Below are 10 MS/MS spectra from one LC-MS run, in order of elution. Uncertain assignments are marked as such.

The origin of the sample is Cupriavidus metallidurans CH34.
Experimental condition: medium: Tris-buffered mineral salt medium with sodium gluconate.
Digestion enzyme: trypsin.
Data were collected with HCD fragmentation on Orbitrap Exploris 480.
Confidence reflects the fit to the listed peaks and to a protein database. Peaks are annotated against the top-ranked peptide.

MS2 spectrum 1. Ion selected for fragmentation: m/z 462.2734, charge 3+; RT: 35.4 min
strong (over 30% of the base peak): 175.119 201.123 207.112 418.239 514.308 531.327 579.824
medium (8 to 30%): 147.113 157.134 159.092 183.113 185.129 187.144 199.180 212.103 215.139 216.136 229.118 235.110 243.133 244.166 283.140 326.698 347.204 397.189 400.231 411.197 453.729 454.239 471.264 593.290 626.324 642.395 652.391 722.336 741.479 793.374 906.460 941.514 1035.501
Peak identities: immonium W = 159.092, y1 = 175.119, a2 = 199.180, y3-NH3 = 400.231, y4 = 514.308, y10++ = 579.824, b6-H2O = 626.324, y5 = 642.395, y6 = 741.479
Top candidate: ILSSGWVKPNKR
Reliability: high
Competing matches: none close
Calculated monoisotopic mass: 1383.7987 Da | Intensity explained: 26% | Backbone bonds with an ion: 5 of 11 | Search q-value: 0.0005 | Organism: Cupriavidus metallidurans

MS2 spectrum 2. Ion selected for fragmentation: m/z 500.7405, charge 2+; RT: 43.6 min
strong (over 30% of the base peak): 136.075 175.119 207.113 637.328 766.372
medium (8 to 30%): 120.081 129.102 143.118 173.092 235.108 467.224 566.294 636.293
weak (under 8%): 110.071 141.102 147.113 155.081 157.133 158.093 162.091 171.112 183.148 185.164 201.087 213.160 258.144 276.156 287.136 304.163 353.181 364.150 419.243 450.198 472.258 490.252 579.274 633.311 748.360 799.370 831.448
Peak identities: immonium F = 120.081, immonium Y = 136.075, int(AV-CO) = 143.118, y1-NH3 = 158.093, int(AV) = 171.112, int(EA-CO) = 173.092, y1 = 175.119, int(EA) = 201.087, a2 = 207.113, b2 = 235.108, y2-NH3 = 287.136, y2 = 304.163, b3 = 364.150, y3-NH3 = 450.198, y3 = 467.224, y4 = 566.294, y5 = 637.328, y6-H2O = 748.360, y6 = 766.372
Top candidate: SFEAVYER
Reliability: very high
Competing matches: none close
Calculated monoisotopic mass: 999.4662 Da | Intensity explained: 76% | Backbone bonds with an ion: 6 of 7 | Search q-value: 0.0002 | Organism: Cupriavidus metallidurans

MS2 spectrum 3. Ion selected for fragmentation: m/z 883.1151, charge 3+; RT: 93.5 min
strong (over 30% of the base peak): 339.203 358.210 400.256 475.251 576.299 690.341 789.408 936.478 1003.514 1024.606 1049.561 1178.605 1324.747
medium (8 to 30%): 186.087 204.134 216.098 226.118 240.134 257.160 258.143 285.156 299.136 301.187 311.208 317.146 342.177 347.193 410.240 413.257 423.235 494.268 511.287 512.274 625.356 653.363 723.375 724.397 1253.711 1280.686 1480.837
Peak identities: b5-H2O++ = 226.118, y2-H2O = 258.143, int(SQT-H2O) = 299.136, int(SQT) = 317.146, int(PGAI) = 339.203, y3 = 347.193, int(PGAIA) = 410.240, y5 = 475.251, y6 = 576.299, b7 = 653.363, y7 = 690.341, b8 = 724.397, y8 = 789.408, y9 = 936.478, y10 = 1049.561, y11 = 1178.605
Top candidate: GEKPGAIASQTSDNLELFVNTGAAEK
Reliability: high
Competing matches: none close
Calculated monoisotopic mass: 2646.3137 Da | Intensity explained: 47% | Backbone bonds with an ion: 10 of 25 | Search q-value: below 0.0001 | Organism: Cupriavidus metallidurans

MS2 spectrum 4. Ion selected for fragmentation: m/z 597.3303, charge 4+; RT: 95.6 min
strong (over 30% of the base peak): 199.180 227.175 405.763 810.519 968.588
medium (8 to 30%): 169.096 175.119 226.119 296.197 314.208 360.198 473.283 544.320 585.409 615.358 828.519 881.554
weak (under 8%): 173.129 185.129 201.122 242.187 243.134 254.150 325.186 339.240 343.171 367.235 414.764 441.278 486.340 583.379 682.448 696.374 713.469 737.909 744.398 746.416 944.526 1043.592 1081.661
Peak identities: y1 = 175.119, b2 = 242.187, y3-NH3 = 343.171, y3 = 360.198, y4 = 473.283, y5 = 544.320, b5 = 583.379, y6 = 615.358, b6 = 682.448, b13++ = 737.909, y7 = 744.398
Top candidate: IKLEVVSLDDKYAPAEAAINAR
Reliability: high
Competing matches: none close
Calculated monoisotopic mass: 2385.2904 Da | Intensity explained: 20% | Backbone bonds with an ion: 10 of 21 | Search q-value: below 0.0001 | Organism: Cupriavidus metallidurans

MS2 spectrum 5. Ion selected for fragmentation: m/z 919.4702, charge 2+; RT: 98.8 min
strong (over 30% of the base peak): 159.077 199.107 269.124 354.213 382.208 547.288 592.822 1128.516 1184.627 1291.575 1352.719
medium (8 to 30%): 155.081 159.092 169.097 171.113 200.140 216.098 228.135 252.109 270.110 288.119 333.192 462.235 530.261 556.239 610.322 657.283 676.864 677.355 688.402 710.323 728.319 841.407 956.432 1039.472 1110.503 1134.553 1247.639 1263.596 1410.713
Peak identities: b2 = 159.077, immonium W = 159.092, b3-H2O = 270.110, b3 = 288.119, y2 = 333.192, y3 = 462.235, y10++ = 592.822, int(PDNAVL) = 610.322, y12++ = 676.864, y5 = 688.402, y10 = 1184.627, y12 = 1352.719
Top candidate: SAEPTPAPDNAVLIEWK
Reliability: very high
Competing matches: none close
Calculated monoisotopic mass: 1836.9258 Da | Intensity explained: 26% | Backbone bonds with an ion: 7 of 16 | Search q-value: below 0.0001 | Organism: Cupriavidus metallidurans

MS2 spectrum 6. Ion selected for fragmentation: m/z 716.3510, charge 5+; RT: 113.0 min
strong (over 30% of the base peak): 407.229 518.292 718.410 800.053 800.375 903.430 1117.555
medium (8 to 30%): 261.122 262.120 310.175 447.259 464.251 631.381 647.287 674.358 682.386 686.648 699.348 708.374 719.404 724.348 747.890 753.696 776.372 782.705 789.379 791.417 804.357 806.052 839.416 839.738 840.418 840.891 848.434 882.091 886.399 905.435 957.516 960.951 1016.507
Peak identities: b3-NH3 = 310.175, b4-NH3 = 407.229, y5 = 447.259, y6 = 518.292, y7 = 631.381, b12++ = 647.287, b19+++ = 686.648, y8 = 718.410, b20+++ = 724.348, b23+++ = 806.052, b25+++ = 882.091, b18++ = 960.951
Top candidate: KPTPSDESQADHLSDALQHLSSAVESESIATGAAK
Reliability: high
Competing matches: none close
Calculated monoisotopic mass: 3576.7180 Da | Intensity explained: 39% | Backbone bonds with an ion: 10 of 34 | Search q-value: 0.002 | Organism: Cupriavidus metallidurans

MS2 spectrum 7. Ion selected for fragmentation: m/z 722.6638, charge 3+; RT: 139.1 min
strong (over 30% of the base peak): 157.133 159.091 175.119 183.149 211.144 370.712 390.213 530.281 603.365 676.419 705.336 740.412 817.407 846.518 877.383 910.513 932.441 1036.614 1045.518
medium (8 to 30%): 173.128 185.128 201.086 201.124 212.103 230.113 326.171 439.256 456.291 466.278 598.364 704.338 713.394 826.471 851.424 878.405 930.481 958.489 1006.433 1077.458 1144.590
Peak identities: immonium W = 159.091, y3 = 390.213, y5 = 705.336, y7 = 877.383, b9 = 958.489, y8 = 1006.433, y9 = 1077.458
Top candidate: FPIVSIEDGMAEGDWEGWK
Reliability: high
Competing matches: none close
Calculated monoisotopic mass: 2164.9776 Da | Intensity explained: 20% | Backbone bonds with an ion: 6 of 18 | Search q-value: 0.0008 | Organism: Cupriavidus metallidurans
Further peaks fit a co-eluting peptide: LPLDSQYLDVLGLPIHM(ox)VK, 3+, precursor 723.07. Ions: b2 = 211.144, b4 = 439.256, y6 = 740.412, b7 = 817.407, y8 = 910.513, b9 = 1045.518, b10 = 1144.590

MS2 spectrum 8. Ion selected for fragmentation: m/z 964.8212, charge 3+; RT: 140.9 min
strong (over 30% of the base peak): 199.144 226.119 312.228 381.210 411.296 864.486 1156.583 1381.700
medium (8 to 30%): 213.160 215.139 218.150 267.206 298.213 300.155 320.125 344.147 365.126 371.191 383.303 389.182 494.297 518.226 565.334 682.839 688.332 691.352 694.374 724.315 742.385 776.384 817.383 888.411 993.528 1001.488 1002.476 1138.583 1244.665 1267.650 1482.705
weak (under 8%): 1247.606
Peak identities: b2 = 199.144, int(VL) = 213.160, y2 = 218.150, int(PQ) = 226.119, int(EGL) = 300.155, b3 = 312.228, int(C(cam)GF) = 365.126, int(GLEA) = 371.191, y3 = 381.210, a4 = 383.303, int(PQY) = 389.182, b4 = 411.296, y4 = 494.297, int(PQYE) = 518.226, y5 = 565.334, y12-NH3++ = 682.839, int(PQYEGL) = 688.332, y12++ = 691.352, y6 = 694.374, y8 = 864.486, y9 = 993.528, y10-H2O = 1138.583, y10 = 1156.583, y12 = 1381.700
Top candidate: VVLVVNTASYC(cam)GFTPQYEGLEALYAK
Reliability: high
Competing matches: none close
Calculated monoisotopic mass: 2891.4415 Da | Intensity explained: 82% | Backbone bonds with an ion: 12 of 25 | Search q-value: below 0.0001 | Organism: Cupriavidus metallidurans

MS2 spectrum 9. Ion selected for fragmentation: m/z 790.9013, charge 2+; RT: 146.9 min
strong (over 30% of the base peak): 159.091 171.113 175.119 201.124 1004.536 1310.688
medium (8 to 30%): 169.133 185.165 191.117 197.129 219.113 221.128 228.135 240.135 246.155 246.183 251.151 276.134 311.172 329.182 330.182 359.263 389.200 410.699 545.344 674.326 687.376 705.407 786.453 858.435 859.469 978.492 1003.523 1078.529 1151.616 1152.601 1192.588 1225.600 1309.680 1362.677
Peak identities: y1 = 175.119, a2 = 191.117, b2 = 219.113, y2 = 246.155, b3 = 276.134, b9 = 978.492, y10 = 1192.588, y12 = 1362.677
Top candidate: FAGIDVFDIELDAR
Reliability: high
Competing matches: none close
Calculated monoisotopic mass: 1579.7882 Da | Intensity explained: 18% | Backbone bonds with an ion: 6 of 13 | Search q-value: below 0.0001 | Organism: Cupriavidus metallidurans

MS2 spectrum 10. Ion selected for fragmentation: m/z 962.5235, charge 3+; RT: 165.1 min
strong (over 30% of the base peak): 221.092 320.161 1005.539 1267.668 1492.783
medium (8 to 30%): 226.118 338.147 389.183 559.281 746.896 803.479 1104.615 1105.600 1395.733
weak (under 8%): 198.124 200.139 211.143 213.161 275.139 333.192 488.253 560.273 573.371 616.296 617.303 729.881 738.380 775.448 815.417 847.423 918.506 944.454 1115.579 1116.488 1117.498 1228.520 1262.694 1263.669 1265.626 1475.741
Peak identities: b4++ = 226.118, y2 = 333.192, b3 = 338.147, y4 = 559.281, b11++ = 617.303
Top candidate: AEHLTDEIRPALQALATQLAALPEWK
Reliability: low
Competing matches: none close